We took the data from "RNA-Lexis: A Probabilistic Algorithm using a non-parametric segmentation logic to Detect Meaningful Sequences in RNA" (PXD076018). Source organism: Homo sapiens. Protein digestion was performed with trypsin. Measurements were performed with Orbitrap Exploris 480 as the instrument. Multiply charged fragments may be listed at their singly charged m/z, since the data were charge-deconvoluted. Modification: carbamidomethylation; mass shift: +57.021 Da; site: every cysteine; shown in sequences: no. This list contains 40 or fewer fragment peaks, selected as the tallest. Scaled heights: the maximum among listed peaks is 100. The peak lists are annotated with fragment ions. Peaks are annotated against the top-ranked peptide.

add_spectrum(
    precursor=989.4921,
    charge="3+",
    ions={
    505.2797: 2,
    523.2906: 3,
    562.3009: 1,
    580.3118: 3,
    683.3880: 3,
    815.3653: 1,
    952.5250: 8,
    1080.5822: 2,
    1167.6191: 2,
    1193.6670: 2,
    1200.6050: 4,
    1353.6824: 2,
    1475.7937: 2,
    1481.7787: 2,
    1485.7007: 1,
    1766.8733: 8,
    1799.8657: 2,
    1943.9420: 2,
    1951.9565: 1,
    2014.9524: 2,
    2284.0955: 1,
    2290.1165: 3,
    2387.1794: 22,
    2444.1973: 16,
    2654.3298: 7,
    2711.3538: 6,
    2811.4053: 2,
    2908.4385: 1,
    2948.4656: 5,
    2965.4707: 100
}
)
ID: none found
Neutral mass: 2965.454 Da